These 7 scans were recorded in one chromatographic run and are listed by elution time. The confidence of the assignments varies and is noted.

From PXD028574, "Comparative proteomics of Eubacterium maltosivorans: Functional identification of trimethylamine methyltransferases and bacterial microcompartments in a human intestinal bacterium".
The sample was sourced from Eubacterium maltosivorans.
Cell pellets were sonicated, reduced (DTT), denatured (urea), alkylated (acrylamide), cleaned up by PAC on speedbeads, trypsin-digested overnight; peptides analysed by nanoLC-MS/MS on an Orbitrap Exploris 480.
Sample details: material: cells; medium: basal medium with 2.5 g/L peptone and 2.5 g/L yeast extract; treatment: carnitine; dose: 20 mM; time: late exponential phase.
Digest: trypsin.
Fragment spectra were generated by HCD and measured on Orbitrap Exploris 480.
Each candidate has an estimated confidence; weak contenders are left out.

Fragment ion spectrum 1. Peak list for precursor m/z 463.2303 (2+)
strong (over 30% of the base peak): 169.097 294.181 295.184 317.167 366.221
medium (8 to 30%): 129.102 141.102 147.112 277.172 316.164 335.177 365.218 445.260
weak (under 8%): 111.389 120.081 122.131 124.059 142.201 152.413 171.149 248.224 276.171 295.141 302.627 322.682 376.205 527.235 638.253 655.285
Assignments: no ion series assigned
Best match: not identified

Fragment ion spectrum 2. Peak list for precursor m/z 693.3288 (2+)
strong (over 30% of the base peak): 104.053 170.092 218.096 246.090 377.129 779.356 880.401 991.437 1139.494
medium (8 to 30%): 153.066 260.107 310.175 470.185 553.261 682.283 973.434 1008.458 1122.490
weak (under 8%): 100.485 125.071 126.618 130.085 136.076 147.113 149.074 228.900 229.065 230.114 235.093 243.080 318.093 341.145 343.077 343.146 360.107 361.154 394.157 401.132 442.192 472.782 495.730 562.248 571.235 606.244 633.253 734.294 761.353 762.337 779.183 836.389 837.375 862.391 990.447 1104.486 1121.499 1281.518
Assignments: no ion series assigned
Best match: unassigned

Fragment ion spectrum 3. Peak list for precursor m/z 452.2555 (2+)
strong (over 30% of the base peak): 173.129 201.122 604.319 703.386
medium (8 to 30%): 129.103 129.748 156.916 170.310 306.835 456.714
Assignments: no ion series assigned
Best match: unknown

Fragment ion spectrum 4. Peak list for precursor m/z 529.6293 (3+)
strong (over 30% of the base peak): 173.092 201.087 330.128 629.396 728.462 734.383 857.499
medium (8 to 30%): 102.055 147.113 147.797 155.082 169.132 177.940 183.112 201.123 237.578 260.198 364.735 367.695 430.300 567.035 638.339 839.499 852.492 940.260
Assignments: no ion series assigned
Best match: no confident match

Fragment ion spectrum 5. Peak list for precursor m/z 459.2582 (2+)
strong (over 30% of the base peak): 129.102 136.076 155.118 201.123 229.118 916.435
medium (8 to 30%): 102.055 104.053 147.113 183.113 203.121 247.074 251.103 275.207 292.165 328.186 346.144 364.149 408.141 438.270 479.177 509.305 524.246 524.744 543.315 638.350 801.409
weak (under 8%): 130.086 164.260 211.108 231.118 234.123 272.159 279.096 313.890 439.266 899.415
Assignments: no ion series assigned
Best match: no peptide assigned
Some peaks fit a peptide that may have been co-isolated: VEVMDYEAYKK (3+), giving y1 147.11, b2 229.12, y2 275.21, b3 328.19, y3 438.27, y4 509.31, y5 638.35, y6 801.41, y7 916.44

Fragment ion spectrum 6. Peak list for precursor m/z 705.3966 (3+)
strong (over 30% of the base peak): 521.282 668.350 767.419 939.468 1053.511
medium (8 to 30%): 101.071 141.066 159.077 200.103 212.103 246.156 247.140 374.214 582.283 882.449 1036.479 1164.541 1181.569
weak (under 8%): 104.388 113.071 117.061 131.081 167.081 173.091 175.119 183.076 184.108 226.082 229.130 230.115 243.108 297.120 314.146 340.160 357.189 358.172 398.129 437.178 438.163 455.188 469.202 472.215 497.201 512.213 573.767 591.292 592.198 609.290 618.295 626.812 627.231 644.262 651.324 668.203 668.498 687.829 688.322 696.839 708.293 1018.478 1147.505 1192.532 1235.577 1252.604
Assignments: no ion series assigned
Best match: no peptide assigned
Some peaks fit a peptide that may have been co-isolated: GTAQNGDVFFQAR (2+), giving b2 159.08, y1 175.12, b3 230.12, y2 246.16, b4 358.17, y3 374.21, b5 472.22, y4 521.28, b7 644.26, y5 668.35, y6 767.42, y7 882.45, y8 939.47, y9 1053.51, y10 1181.57, y11 1252.60

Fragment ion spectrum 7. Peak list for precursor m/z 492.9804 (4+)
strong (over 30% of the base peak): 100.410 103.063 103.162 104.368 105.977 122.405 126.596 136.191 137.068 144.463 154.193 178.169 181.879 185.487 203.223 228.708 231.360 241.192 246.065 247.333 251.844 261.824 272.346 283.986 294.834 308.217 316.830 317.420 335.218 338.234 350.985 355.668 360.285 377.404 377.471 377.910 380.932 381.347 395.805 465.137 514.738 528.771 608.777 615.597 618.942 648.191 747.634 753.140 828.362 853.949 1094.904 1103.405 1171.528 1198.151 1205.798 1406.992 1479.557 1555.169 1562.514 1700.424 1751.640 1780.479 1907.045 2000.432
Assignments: no ion series assigned
Best match: none found